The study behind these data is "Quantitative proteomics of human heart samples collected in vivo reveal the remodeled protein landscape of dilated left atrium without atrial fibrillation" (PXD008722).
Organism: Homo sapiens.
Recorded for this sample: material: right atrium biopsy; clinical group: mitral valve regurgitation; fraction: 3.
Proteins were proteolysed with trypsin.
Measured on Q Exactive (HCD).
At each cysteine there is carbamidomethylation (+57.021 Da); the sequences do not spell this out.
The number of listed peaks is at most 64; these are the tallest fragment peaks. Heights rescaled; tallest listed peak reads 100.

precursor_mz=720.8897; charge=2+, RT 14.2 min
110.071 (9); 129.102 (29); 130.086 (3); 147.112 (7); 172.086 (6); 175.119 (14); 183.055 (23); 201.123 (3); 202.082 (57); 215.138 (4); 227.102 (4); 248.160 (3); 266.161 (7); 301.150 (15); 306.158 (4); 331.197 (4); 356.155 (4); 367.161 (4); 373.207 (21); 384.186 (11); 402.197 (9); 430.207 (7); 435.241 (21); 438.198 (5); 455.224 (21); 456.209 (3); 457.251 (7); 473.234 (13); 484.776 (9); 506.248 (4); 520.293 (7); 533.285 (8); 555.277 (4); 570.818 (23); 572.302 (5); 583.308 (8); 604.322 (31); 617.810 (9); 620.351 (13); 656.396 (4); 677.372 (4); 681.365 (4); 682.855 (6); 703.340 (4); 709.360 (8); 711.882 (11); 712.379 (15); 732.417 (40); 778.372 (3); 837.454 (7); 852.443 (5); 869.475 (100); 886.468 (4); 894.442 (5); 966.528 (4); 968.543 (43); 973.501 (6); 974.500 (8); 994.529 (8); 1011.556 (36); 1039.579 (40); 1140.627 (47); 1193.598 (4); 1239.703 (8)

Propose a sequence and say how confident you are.
1. SNVTAVHKANIMR: 99%

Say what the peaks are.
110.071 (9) [imm(H)]; 129.102 (29) [n/a]; 130.086 (3) [n/a]; 147.112 (7) [n/a]; 172.086 (6) [n/a]; 175.119 (14) [y1+]; 183.055 (23) [n/a]; 201.123 (3) [internal-VT]; 202.082 (57) [b2+]; 215.138 (4) [n/a]; 227.102 (4) [n/a]; 248.160 (3) [n/a]; 266.161 (7) [internal-HK]; 301.150 (15) [b3+]; 306.158 (4) [y2+]; 331.197 (4) [n/a]; 356.155 (4) [n/a]; 367.161 (4) [n/a]; 373.207 (21) [n/a]; 384.186 (11) [b4-H2O+]; 402.197 (9) [b4+]; 430.207 (7) [n/a]; 435.241 (21) [y7++]; 438.198 (5) [n/a]; 455.224 (21) [b5-H2O+]; 456.209 (3) [b5-NH3+]; 457.251 (7) [n/a]; 473.234 (13) [b5+]; 484.776 (9) [y8++]; 506.248 (4) [n/a]; 520.293 (7) [y9++]; 533.285 (8) [y4+]; 555.277 (4) [b6-NH3+]; 570.818 (23) [y10++]; 572.302 (5) [b6+]; 583.308 (8) [n/a]; 604.322 (31) [y5+]; 617.810 (9) [n/a]; 620.351 (13) [y11++]; 656.396 (4) [n/a]; 677.372 (4) [y12++]; 681.365 (4) [a7+]; 682.855 (6) [n/a]; 703.340 (4) [n/a]; 709.360 (8) [b7+]; 711.882 (11) [precursor-H2O++]; 712.379 (15) [precursor-NH3++]; 732.417 (40) [y6+]; 778.372 (3) [n/a]; 837.454 (7) [b8+]; 852.443 (5) [y7-NH3+]; 869.475 (100) [y7+]; 886.468 (4) [n/a]; 894.442 (5) [n/a]; 966.528 (4) [n/a]; 968.543 (43) [y8+]; 973.501 (6) [n/a]; 974.500 (8) [n/a]; 994.529 (8) [n/a]; 1011.556 (36) [n/a]; 1039.579 (40) [y9+]; 1140.627 (47) [y10+]; 1193.598 (4) [n/a]; 1239.703 (8) [y11+]